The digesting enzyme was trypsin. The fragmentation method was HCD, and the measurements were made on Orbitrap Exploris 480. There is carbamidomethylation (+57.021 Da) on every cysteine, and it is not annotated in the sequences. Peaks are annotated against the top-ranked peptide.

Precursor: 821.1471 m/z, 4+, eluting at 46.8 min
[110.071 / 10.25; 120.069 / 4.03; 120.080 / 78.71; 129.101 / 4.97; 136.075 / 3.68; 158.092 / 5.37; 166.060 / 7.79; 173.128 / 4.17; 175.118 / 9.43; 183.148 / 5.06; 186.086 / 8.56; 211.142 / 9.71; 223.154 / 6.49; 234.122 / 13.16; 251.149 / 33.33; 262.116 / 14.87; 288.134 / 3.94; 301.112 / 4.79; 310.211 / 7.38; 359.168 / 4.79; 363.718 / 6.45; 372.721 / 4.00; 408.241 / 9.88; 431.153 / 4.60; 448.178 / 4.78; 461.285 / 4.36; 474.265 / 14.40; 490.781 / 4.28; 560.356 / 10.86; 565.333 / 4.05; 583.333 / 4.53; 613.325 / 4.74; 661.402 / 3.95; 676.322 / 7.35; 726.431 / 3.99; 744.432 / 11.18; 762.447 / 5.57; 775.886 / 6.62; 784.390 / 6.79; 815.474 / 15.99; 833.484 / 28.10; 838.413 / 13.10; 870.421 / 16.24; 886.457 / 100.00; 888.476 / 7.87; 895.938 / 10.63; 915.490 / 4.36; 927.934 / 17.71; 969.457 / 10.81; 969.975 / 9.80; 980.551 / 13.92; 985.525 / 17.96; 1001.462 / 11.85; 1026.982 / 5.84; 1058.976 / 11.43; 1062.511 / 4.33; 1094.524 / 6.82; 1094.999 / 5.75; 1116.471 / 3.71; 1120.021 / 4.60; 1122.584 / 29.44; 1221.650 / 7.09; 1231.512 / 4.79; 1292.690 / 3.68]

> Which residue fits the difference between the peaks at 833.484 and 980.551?
Between the peaks lies a gap of 147.067, matching phenylalanine (F), for which the residue mass is 147.068.

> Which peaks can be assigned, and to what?
175.118 (y1) | 474.265 (y4) | 676.322 (y6) | 886.457 (y8) | 985.525 (y9) | 1122.584 (y10) | 1221.650 (y11) | 1292.690 (y12) | 784.390 (y14++) | 870.421 (y16++) | 927.934 (y17++) | 1001.462 (y18++) | 1058.976 (y19++) | 251.149 (b2) | 461.285 (b4) | 560.356 (b5) | 661.402 (b6) | 762.447 (b7) | 833.484 (b8) | 980.551 (b9) | 490.781 (b9++) | 158.092 (y1-NH3) | 775.886 (y14-NH3++) | 895.938 (y17-CH4SO++) | 1026.982 (y19-CH4SO++) | 744.432 (b7-H2O) | 372.721 (b7-H2O++) | 815.474 (b8-H2O) | 408.241 (b8-H2O++) | 223.154 (a2) | 1094.524 (p+++) | 183.148 (int PL-CO) | 186.086 (int NA) | 211.142 (int PL) | 234.122 (int FN-CO) | 262.116 (int FN) | 301.112 (int NAD) | 310.211 (int PLV) | 448.178 (int FNAD) | 110.071 (imm(H)) | 120.080 (imm(F))

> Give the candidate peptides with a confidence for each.
LHPLVTTAFNADFDGDQM(+15.99)AVHVPISDEAVR
Chance of being right: 99%

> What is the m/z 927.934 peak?
The signal at m/z 927.934 corresponds to y17++, namely the last 17 residues (DGDQMAVHVPISDEAVR), charge 2+.

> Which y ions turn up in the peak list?
y1, y4, y6, y8, y9, y10, y11, y12, y14, y16, y17, y18 and y19.

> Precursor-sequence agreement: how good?
That is an error of -7.0 ppm, since the calculated m/z is 821.1528.

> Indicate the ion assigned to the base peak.
Assignment for m/z 886.457: y8, i.e. the last 8 residues (PISDEAVR), charge 1+.